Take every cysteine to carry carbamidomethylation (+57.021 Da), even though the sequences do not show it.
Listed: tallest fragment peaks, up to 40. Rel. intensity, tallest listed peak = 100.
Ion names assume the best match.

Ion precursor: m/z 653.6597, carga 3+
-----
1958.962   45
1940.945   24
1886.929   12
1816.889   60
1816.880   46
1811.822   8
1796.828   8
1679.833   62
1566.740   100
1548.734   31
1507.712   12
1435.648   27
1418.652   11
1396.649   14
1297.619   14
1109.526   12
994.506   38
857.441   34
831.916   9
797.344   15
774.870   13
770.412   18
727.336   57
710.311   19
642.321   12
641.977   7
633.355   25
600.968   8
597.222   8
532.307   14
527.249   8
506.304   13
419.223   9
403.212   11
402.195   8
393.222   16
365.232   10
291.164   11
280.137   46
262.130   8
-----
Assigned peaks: {"291.164": "y3+", "419.223": "y4+", "532.307": "y5+", "633.355": "y6+", "770.412": "y7+", "857.441": "y8+", "994.506": "y9+", "1109.526": "y10+", "1396.649": "y13+", "727.336": "y14++", "1566.740": "y15+", "1679.833": "y16+", "1816.889": "y17+", "280.137": "b3+", "393.222": "b4+", "506.304": "b5+", "402.195": "y4-NH3+", "1435.648": "y14-H2O+", "1548.734": "y15-H2O+", "774.870": "y15-H2O++", "831.916": "y16-NH3++", "262.130": "b3-H2O+", "1958.962": "precursor+"}
Match: AAHLLGGETDHSHTLQSGK
Posterior probability: 0.99
Alternatives: none
PTMs: none
Cleavages seen: 13 of 18
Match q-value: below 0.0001
Observed mass: 1957.957 Da
Stretches of unproven order: G7-T9, S17-K19

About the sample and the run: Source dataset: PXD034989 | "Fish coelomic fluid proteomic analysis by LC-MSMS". Digestion protease: trypsin. For these measurements the instrument was timsTOF Pro.